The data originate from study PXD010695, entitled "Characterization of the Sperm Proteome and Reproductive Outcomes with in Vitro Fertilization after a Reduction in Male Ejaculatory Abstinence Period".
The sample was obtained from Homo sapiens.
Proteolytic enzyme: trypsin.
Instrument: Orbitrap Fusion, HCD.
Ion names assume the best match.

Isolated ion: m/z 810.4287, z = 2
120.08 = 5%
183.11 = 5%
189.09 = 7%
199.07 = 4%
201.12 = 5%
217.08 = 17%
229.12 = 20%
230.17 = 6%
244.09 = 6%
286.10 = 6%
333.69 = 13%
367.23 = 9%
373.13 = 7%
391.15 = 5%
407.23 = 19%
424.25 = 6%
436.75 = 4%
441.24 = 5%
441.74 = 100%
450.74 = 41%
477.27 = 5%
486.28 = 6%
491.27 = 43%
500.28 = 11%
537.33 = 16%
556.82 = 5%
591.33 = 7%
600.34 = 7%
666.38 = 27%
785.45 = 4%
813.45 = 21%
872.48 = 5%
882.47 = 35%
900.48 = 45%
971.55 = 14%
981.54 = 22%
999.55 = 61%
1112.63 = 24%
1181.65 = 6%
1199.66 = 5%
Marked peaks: [(367.23, "b1"), (424.25, "b2"), (537.33, "b3"), (666.38, "b4"), (813.45, "b5"), (900.48, "b6"), (450.74, "b6++"), (999.55, "b7"), (500.28, "b7++"), (1112.63, "b8"), (556.82, "b8++"), (1199.66, "b9"), (600.34, "b9++"), (229.12, "y2-H2O"), (882.47, "b6-H2O"), (441.74, "b6-H2O++"), (981.54, "b7-H2O"), (491.27, "b7-H2O++"), (1181.65, "b9-H2O"), (591.33, "b9-H2O++"), (785.45, "a5"), (872.48, "a6"), (971.55, "a7"), (183.11, "internal IS-H2O"), (189.09, "internal SE-CO"), (199.07, "internal SE-H2O"), (201.12, "internal IS"), (217.08, "internal SE"), (391.15, "internal SSSE"), (120.08, "immonium F"), (230.17, "intact tag")]
Candidate sequences: {"[+229.1629]-HGIEFSVISSSEV": 0.99}
Formula: C69[13C]4H115N16[15N]O24
Theoretical neutral mass: 1618.8405 Da
Backbone bonds with an ion: 9 of 12
Protein match: Saccharopine dehydrogenase-like oxidoreductase (SCCPDH, Q8NBX0)
Protein positions: 417-429
Taxon: Homo sapiens